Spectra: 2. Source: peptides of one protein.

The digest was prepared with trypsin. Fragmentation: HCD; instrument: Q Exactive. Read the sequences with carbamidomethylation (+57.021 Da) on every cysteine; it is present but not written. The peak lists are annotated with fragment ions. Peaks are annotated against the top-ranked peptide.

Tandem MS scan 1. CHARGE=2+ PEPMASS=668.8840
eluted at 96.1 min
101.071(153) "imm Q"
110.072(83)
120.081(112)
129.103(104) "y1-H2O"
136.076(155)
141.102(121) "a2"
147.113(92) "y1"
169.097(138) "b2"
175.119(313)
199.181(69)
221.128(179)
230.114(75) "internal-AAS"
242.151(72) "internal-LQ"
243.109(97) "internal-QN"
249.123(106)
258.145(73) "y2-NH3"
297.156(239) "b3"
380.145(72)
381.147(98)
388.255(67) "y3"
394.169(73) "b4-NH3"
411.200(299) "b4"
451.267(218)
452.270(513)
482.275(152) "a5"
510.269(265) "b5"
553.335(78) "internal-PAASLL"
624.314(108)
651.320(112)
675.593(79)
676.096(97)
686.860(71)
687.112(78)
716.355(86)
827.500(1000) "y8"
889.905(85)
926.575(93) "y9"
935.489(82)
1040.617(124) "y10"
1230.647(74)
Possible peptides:
1. PAQNVPAASLLQK, probability 99%

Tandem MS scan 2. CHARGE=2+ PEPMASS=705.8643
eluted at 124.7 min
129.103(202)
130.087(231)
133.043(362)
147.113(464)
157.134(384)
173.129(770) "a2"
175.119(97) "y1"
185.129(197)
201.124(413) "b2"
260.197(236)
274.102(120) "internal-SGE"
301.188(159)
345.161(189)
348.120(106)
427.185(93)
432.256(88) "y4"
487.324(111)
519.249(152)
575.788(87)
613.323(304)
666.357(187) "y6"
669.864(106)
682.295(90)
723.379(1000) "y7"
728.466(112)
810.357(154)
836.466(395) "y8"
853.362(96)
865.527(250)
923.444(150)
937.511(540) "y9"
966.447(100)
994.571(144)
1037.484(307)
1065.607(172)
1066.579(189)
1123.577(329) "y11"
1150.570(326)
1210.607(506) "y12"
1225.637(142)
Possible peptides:
1. SLSGETLGSFSGLR, probability 99%

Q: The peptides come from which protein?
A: Nuclear pore complex protein Nup214 (NUP214, A0A8V1AHN3, Gallus gallus).